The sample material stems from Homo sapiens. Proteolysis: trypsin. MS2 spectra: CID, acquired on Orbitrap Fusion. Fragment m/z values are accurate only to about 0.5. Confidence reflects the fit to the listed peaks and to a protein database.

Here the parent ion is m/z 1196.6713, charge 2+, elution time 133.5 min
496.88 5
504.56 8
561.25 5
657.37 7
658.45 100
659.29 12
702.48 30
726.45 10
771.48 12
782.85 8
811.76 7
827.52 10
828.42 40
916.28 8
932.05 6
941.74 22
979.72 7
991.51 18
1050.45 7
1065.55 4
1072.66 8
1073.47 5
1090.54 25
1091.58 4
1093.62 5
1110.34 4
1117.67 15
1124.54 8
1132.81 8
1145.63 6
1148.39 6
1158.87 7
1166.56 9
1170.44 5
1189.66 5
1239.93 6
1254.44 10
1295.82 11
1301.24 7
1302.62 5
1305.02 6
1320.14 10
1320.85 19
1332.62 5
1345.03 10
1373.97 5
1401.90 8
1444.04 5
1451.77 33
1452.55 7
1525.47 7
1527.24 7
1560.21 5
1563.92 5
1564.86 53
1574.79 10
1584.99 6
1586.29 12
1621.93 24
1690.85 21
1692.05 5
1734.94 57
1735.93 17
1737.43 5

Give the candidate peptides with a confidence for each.
  (tmt)-K(tmt)DC(cam)EVVMMIGLPGAGK(tmt) | 99%

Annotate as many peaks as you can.
561.25 = y4; 658.45 = y5; 659.29 = y5 isotope; 702.48 = b2; 726.45 = b8^2; 771.48 = y6; 782.85 = b9^2; 828.42 = y7; 941.74 = y8; 991.51 = b4; 1090.54 = b5; 1091.58 = b5 isotope; 1189.66 = b6; 1320.85 = b7; 1401.90 = y12; 1451.77 = b8; 1564.86 = b9; 1621.93 = b10; 1690.85 = y14; 1692.05 = y14 isotope; 1734.94 = b11; 1735.93 = b11 isotope

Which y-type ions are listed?
y4, y5, y6, y7, y8, y12 and y14.

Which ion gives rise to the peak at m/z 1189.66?
The peak at m/z 1189.66 is the ion b6, which here means the first 6 residues (KDCEVV), charge 1+.

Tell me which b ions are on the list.
b2, b4, b5, b6, b7, b8, b9, b10 and b11.